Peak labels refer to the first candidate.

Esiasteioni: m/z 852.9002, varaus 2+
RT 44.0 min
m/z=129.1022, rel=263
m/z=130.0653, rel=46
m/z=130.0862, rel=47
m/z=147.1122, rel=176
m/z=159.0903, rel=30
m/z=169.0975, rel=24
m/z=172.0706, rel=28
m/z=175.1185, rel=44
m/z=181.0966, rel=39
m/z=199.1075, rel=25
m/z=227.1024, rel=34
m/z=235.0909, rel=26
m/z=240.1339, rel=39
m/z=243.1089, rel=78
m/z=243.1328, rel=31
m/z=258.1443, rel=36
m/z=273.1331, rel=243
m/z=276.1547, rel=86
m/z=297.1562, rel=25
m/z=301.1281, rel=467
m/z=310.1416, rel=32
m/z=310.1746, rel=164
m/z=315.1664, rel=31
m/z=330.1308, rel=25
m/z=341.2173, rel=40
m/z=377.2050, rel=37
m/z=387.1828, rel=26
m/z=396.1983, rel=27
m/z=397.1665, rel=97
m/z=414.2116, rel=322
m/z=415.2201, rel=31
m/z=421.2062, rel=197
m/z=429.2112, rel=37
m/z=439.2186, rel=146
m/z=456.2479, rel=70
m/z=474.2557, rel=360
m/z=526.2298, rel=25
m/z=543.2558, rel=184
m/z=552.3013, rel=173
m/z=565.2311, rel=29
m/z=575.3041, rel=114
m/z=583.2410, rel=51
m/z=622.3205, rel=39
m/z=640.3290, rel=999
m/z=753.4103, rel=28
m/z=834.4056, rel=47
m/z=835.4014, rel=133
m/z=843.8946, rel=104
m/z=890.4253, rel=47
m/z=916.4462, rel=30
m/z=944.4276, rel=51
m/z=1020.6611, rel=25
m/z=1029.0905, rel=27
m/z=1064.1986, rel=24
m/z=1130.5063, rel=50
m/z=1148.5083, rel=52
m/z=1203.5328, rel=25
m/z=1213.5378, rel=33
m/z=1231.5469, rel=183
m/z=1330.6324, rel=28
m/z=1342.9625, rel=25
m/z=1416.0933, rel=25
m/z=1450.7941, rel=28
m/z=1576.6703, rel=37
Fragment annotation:
- y1, 147.1122
- y2, 276.1547
- y3, 377.2050
- y4, 474.2557
- y5, 575.3041
- y7, 890.4253
- y9, 1148.5083
- b3, 315.1664
- b8, 944.4276
- b9, 1130.5063
- b10, 1231.5469
- y1-H2O, 129.1022
- y1-NH3, 130.0862
- y2-H2O, 258.1443
- y4-H2O, 456.2479
- b2-NH3, 169.0975
- b3-H2O, 297.1562
- b10-H2O, 1213.5378
- p-H2O²⁺, 843.8946
- immonium W, 159.0903
Matches:
1) KGEELEEEWTPTEK (very strong, 99%)
Modifications: none | Elemental formula: C74H113N17O29 | Explained intensity: 30% | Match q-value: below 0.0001 | Protein: Adipocyte enhancer-binding protein 1 (AEBP1, Q8IUX7) | Location: 369-382 | Observed mass: 1703.786 Da | Order not fixed by the main ion series: K1-E3, E4-L5

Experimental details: Derived from Homo sapiens. The sample: material: tumor tissue; clinical group: adamantinomatous craniopharyngioma. The peptides come from proteins digested with trypsin. Fragmentation: HCD; instrument: Q Exactive Plus.